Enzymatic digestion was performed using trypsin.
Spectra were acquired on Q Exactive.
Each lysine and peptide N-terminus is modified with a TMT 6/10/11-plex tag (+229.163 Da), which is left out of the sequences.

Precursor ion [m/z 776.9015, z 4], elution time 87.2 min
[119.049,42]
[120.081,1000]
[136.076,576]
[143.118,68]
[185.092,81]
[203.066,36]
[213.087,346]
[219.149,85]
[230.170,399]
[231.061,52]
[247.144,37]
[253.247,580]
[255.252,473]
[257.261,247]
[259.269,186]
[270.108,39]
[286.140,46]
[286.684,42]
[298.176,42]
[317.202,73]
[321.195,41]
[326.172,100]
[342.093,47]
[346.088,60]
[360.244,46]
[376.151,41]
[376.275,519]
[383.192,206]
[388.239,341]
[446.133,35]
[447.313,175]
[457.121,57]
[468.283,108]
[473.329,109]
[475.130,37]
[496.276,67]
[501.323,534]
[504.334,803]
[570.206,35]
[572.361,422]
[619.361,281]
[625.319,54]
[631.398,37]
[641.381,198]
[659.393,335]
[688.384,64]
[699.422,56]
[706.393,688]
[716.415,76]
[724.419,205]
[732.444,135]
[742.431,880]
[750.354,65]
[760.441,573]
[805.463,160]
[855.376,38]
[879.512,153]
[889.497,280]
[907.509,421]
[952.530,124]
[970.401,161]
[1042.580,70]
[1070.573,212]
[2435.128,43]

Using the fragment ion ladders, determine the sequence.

A neutral mass of 3103.577 Da follows from the precursor at m/z 776.9015 with charge 4+.

y ladder as read from the C-terminus, with water plus a proton (19.018) as the base:
y1 376.275: +357.257 = K(+229.16)
y2 447.313: +71.038 = A
y3 504.334: +57.021 = G
y4 619.361: +115.027 = D
y5 706.393: +87.032 = S
y6 805.463: +99.070 = V
y7 952.530: +147.067 = F
MH+ exceeds the last y ion by 2152.05, corresponding to a stretch of undetermined residues

b series from the N-terminal end, starting value H+ (1.007):
b1 317.202: +316.195 = S with the terminal +229.16
b2 388.239: +71.037 = A
b3 501.323: +113.084 = L/I
b4 572.361: +71.038 = A
b5 659.393: +87.032 = S
b6 760.441: +101.048 = T
b7 907.509: +147.068 = F
b8 1070.573: +163.064 = Y

Joining the ladders at b 1070.573 and y 952.530: 1082.49 = a stretch of undetermined residues

These steps get as far as SALASTFY[1082.49 Da]FVSDGAK, leaving the gaps open. Any L could be I.

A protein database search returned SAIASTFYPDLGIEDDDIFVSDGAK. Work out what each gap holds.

1082.49 Da is PDLGIEDDDI, whose residues add up to 1082.477.
Its calculated mass is 3103.564 Da, and the precursor gives 3103.577.

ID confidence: very strong
Fragment annotation: 120.08 is F immonium, 136.08 is Y immonium, 185.09 is int. PD-CO, 203.07 is int. SD, 213.09 is int. PD, 219.15 is int. FV-CO, 230.17 is intact tag, 231.06 is int. DD, 247.14 is int. FV, 286.14 is int. DLG, 317.20 is b1+, 326.17 is int. PDL, 346.09 is int. DDD, 360.24 is a2+, 376.15 is int. YPD, 376.28 is y1+, 383.19 is int. PDLG, 388.24 is b2+, 447.31 is y2+, 473.33 is a3+, 475.13 is int. EDDD, 496.28 is int. PDLGI, 501.32 is b3+, 504.33 is y3+, 572.36 is b4+, 619.36 is y4+, 625.32 is int. PDLGIE, 631.40 is a5+, 641.38 is b5-H2O+, 659.39 is b5+, 688.38 is y5-H2O+, 706.39 is y5+, 732.44 is a6+, 742.43 is b6-H2O+, 760.44 is b6+, 805.46 is y6+, 879.51 is a7+, 889.50 is b7-H2O+, 907.51 is b7+, 952.53 is y7+, 1042.58 is a8+, 1070.57 is b8+